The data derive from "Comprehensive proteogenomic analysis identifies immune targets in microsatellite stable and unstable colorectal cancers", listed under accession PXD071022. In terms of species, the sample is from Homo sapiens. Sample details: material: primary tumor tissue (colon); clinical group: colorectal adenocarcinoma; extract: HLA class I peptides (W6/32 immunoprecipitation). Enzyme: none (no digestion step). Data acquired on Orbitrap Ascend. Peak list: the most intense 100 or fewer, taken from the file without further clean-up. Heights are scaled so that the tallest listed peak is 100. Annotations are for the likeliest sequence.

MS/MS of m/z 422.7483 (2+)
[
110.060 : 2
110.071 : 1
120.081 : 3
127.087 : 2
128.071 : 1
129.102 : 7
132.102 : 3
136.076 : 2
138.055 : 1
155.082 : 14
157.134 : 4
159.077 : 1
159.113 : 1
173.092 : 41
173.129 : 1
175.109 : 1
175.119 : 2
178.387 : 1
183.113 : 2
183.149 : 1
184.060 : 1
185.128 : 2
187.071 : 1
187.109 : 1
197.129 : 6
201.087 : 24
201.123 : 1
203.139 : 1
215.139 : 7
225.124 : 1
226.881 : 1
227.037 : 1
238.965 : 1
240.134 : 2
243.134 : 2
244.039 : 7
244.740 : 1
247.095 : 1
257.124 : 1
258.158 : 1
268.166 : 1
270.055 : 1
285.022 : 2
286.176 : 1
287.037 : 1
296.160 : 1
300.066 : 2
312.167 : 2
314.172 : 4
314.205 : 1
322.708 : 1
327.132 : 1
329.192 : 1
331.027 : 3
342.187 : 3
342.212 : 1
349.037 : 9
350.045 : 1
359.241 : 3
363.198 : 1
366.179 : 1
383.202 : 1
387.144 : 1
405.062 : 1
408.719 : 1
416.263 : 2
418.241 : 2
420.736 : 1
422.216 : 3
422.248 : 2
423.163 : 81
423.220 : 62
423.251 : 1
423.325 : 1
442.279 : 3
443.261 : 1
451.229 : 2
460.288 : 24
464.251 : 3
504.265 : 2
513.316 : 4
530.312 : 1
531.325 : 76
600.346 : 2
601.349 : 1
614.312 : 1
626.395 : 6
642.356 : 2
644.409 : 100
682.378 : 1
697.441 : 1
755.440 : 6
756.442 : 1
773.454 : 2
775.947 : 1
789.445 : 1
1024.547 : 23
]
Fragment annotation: 132.102 -> y1, 173.092 -> a2, 185.128 -> y2-18, 201.087 -> b2, 203.139 -> y2, 215.139 -> int. EL-28, 225.124 -> int. EL-18, 243.134 -> int. EL, 258.158 -> int. TR, 286.176 -> a3, 296.160 -> b3-18, 314.172 -> b3, 322.708 -> y6(2+), 329.192 -> int. ATR, 342.212 -> y3-17, 359.241 -> y3, 442.279 -> y4-18, 443.261 -> y4-17, 460.288 -> y4, 513.316 -> y5-18, 531.325 -> y5, 626.395 -> y6-18, 642.356 -> b6, 644.409 -> y6, 755.440 -> y7-18, 756.442 -> y7-18 M+1, 773.454 -> y7
Peptide: AELATRAL (weak); alternatively AELATRAI (weak)
The I/L forms fit the peaks equally well.
Precursor neutral mass: 843.482 Da